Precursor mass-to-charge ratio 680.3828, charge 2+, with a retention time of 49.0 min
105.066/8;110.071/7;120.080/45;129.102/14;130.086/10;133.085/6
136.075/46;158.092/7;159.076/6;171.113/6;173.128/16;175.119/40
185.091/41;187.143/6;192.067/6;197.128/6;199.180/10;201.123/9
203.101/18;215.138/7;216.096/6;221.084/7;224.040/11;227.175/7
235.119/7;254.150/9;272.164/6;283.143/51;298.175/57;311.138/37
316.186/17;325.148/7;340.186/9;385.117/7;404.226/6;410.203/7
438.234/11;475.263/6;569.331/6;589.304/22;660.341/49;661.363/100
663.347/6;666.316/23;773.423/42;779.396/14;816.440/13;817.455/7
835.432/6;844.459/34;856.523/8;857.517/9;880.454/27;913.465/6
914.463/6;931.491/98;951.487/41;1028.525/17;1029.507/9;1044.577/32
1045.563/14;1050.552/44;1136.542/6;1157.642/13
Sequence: TTLLSAIANATQR
Est. probability: 99%
Chemical formula: C57H102N18O20
Theoretical neutral mass: 1358.7518 Da
Mass error: -0.5 ppm
Explained intensity: 44%
Bonds covered: 10 of 12
Precursor neutral mass: 1358.751 Da
Order taken from the database: T11-Q12
Fragment ions: {"y9": 931.491, "b3-18": 298.175, "y6": 660.341, "y7": 773.423, "b2-18": 185.091, "y1": 175.119, "y8": 844.459, "y10": 1044.577, "y5": 589.304, "b2": 203.101, "b3": 316.186, "internal LS-28": 173.128, "internal LL-28": 199.180, "internal LS": 201.123, "y1-17": 158.092, "internal TL": 215.138, "internal LL": 227.175, "y9-17": 914.463, "b6-18": 569.331, "internal TL-18": 197.128, "internal TL-28": 187.143, "y3": 404.226, "y4": 475.263, "internal SA": 159.076}
Likely also present: FYVATLFQSER (2+, m/z 680.85): b2 311.138, b3 410.203, y5 666.316, y7 880.454, y8 951.487, y9 1050.552

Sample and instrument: Protein digestion was performed with trypsin. Instrument used: Q Exactive HF.